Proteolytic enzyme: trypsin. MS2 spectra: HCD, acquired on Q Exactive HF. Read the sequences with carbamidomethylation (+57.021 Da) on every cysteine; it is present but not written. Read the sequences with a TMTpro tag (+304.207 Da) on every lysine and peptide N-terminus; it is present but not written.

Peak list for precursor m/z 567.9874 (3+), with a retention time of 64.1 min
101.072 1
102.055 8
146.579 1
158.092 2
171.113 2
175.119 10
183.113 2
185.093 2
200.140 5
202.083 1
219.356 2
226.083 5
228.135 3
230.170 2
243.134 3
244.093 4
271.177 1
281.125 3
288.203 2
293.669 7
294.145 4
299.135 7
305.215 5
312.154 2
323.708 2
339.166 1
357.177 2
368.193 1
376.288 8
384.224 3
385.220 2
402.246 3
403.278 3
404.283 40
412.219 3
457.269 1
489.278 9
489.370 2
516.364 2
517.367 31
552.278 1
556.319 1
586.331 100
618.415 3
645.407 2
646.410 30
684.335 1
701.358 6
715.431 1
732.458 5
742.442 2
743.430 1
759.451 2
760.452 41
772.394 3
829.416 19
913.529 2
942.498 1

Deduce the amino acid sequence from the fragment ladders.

In neutral form, the 3+ precursor at m/z 567.9874 has a mass of 1700.940 Da.

y series, read from the C-terminus, starting from water plus a proton (19.018):
y1 175.119: +156.101 = R
y2 288.203: +113.084 = L/I
y3 402.246: +114.043 = N
y4 489.278: +87.032 = S
y5 586.331: +97.053 = P
y6 701.358: +115.027 = D
y7 772.394: +71.036 = A
y8 829.416: +57.022 = G
y9 942.498: +113.082 = L/I
How far from the last y ion to MH+? 759.45 = a gap of unknown composition

The b series is read from the N-terminus and starts from a proton (1.007):
b1 404.283: +403.276 = V with the terminal +304.21
b2 517.367: +113.084 = L/I
b3 646.410: +129.043 = E
b4 760.452: +114.042 = N

The spectrum matches VLENLGADPSNIR, whose calculated mass is 1700.938 Da. The mass differences alone cannot distinguish L from I.

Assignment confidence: 0.99
Fragment assignments:
- 102.055: immonium E
- 158.092: y_1-17
- 171.113: LG internal
- 175.119: y_1
- 185.093: PS internal
- 200.140: NL-28 internal
- 202.083: SN internal
- 226.083: EN-18 internal
- 228.135: NL internal
- 243.134: LE internal
- 244.093: EN internal
- 271.177: y_2-17
- 281.125: PSN-18 internal
- 288.203: y_2
- 293.669: y_5^2
- 299.135: PSN internal
- 305.215: tag ion
- 339.166: LEN-18 internal
- 357.177: LEN internal
- 376.288: a_1
- 385.220: y_3-17
- 402.246: y_3
- 404.283: b_1
- 412.219: PSNI internal
- 489.278: y_4
- 489.370: a_2
- 517.367: b_2
- 586.331: y_5
- 618.415: a_3
- 646.410: b_3
- 684.335: y_6-17
- 701.358: y_6
- 732.458: a_4
- 742.442: b_4-18
- 743.430: b_4-17
- 760.452: b_4
- 772.394: y_7
- 829.416: y_8
- 913.529: b_6-17
- 942.498: y_9